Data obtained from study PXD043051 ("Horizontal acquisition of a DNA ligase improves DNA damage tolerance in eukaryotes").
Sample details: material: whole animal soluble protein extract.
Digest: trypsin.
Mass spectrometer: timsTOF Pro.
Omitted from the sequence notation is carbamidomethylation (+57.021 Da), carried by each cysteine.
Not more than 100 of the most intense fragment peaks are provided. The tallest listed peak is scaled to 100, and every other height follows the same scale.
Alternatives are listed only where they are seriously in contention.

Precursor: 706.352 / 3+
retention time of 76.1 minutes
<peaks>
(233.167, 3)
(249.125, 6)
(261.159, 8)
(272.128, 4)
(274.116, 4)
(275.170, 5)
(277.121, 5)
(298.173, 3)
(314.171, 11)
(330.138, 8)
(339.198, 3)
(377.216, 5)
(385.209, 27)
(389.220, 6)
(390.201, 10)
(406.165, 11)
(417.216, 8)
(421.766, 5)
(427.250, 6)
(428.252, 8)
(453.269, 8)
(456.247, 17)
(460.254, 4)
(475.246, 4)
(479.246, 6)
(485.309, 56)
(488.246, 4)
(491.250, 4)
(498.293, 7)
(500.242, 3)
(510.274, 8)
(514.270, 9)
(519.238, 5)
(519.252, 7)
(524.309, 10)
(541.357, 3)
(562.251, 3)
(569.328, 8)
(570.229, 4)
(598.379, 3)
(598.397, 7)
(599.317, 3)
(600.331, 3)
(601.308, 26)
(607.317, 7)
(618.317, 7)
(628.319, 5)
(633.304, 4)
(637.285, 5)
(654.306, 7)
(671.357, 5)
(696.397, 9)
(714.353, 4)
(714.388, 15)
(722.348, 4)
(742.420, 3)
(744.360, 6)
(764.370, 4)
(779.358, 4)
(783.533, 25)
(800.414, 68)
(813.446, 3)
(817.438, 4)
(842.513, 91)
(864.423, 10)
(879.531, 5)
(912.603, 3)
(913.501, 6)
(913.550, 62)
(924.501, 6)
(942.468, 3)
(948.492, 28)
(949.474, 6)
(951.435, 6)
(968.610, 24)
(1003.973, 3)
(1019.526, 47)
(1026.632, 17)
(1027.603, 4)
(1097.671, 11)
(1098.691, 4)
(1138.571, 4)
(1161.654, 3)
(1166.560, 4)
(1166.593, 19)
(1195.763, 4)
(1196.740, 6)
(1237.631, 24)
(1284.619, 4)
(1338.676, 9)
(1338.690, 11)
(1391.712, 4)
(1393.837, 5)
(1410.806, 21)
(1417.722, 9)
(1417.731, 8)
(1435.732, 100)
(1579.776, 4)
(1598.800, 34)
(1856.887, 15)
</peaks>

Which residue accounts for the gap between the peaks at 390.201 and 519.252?
The separation is 129.051, consistent with glutamate (E) at residue mass 129.043.

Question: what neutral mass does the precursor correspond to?
It comes to 2116.034 Da, via (m/z − 1.00728) × 3.

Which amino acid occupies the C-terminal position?
R (arginine).

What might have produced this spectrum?
LFEEYPTAFAFSISHTTR (0.99)

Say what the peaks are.
a2	233.167
y4-NH3^2+	249.125
b2	261.159
y3	377.216
b3	390.201
int. PTAF	417.216
int. PTAFA	488.246
a4	491.250
y9^2+	510.274
y4	514.270
b4	519.252
y5	601.308
y6	714.388
b6	779.358
y15^2+	864.423
y8	948.492
b8	951.435
y9	1019.526
y10	1166.593
y11	1237.631
y12	1338.676
y13-H2O	1417.722
y13	1435.732
y14	1598.800
y16	1856.887

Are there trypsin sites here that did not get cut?
Count: 0.

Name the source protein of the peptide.
guanylate kinase (XAT740_LOCUS10087, A0A814CEQ1, Adineta ricciae), residues 29 to 46 (other genes whose proteins hold it: 3).